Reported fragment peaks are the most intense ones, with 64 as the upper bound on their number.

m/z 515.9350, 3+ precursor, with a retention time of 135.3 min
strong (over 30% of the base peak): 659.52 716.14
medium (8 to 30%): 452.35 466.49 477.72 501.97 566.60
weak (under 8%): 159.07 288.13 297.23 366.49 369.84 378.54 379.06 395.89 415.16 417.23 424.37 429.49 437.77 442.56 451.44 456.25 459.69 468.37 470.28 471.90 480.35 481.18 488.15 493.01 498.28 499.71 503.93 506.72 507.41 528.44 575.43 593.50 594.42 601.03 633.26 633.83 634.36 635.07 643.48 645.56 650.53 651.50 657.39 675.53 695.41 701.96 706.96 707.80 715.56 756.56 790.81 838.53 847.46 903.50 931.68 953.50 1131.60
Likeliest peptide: (tmtpro)-NSSYFVEWIP (confidence 85%); or another sequence or form (confidence 15%)
Monoisotopic mass: 1544.7836 Da
Backbone bonds with an ion: 7 of 9
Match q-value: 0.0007
Observed mass: 1544.783 Da
Peptide ends: one end was not made by the enzyme
Order taken from the database: N1-S3
Annotated peaks: 452.35 -> b5^2+; 493.01 -> b6-H2O^2+; 501.97 -> b6^2+; 566.60 -> b7^2+; 575.43 -> b3-H2O; 593.50 -> b3; 594.42 -> b3 isotope; 643.48 -> y5; 650.53 -> b8-H2O^2+; 659.52 -> b8^2+; 716.14 -> b9^2+; 756.56 -> b4; 953.50 -> y7; 1131.60 -> b7

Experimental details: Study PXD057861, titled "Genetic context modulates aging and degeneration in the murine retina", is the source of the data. Derived from Mus musculus. Sample details: material: retina; mixed conditions: nine mouse strains at 4, 12 and 18 months, both sexes, plus pooled carrier channel. Proteins were digested with trypsin. Spectra from Orbitrap Eclipse, fragmentation method CID. Expect fragment mass errors of up to 0.5 m/z.